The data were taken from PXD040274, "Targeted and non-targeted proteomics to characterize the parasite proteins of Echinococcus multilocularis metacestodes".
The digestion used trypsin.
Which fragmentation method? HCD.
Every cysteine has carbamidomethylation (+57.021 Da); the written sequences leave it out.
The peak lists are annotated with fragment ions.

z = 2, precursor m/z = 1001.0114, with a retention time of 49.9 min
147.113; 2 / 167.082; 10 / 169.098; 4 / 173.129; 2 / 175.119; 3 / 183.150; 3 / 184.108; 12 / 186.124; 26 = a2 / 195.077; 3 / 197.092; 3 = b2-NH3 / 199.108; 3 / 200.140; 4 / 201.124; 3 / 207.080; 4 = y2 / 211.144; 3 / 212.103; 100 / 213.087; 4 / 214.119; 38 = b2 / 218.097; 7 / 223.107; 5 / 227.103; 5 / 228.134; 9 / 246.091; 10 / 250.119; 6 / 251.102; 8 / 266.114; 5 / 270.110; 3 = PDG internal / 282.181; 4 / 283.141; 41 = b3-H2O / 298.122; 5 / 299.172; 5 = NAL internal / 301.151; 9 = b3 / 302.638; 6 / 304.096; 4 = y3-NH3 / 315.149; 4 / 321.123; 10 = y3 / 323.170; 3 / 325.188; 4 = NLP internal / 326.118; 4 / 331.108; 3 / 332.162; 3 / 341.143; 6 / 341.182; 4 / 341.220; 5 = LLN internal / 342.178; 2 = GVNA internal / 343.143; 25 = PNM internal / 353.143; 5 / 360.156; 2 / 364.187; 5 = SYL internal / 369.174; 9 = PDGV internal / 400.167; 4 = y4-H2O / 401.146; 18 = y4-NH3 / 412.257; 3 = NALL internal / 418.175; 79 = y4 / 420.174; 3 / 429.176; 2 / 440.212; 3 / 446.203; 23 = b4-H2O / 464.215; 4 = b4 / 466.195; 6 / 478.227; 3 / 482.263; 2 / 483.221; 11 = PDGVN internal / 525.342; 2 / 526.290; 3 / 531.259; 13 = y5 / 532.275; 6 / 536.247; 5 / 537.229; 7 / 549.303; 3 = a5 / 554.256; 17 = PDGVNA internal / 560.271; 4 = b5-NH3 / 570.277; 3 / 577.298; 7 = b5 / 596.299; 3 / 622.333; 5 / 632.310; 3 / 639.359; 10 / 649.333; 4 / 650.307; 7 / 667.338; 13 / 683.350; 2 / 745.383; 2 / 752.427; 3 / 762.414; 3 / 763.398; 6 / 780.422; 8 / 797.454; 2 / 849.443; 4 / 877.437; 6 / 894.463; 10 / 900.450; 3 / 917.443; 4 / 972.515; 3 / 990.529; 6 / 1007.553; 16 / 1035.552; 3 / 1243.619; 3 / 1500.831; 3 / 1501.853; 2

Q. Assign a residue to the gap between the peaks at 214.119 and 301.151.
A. The step is 87.032; serine (S) has residue mass 87.032 and matches it.

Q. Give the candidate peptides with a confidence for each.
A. NVSYLPDGVNALLNLPNMG [99%]